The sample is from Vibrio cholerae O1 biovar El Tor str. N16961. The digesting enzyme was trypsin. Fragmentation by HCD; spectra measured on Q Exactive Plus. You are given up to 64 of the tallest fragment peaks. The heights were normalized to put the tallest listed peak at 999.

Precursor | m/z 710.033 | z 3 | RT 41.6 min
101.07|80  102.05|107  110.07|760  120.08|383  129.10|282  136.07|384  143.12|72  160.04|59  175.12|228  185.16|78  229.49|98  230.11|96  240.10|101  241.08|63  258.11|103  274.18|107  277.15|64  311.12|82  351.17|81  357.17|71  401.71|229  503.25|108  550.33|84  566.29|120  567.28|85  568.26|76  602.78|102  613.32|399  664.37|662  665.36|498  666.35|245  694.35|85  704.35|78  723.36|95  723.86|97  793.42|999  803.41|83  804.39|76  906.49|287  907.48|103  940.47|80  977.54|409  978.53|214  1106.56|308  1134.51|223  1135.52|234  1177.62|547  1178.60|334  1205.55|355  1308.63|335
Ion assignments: y1 175.12; y2 274.18; y4 550.33; y5 664.37; y6 793.42; y7 906.49; y8 977.54; y9 1106.56; y10 1177.62; y11 1308.63; y12++ 723.36; b2 258.11; b3 357.17; b2-H2O 240.10; b2-NH3 241.08; b5-H2O 566.29; b5-NH3 567.28; b6-H2O 665.36; b6-NH3 666.35; b7-NH3 803.41; b7-H2O++ 401.71; b9-NH3++ 503.25; b10-NH3 1134.51; b11-NH3 1205.55; b11-H2O++ 602.78; b13-H2O++ 723.86; a1 101.07; a2 230.11; p-NH3+++ 704.35; int. YL 277.15; imm. E 102.05; imm. H 110.07; imm. Y 136.07; b10-NH3 M+1 1135.52
Call: QEVLNVHMAEAIENYLVR - 0.99
Chemical formula: C93H150N26O29S
Monoisotopic mass: 2127.0783 Da
Share of listed intensity explained: 77%
Species: Vibrio cholerae
Observed mass: 2127.077 Da
Order taken from the database: Q1-E2, L4-V6, Y15-L16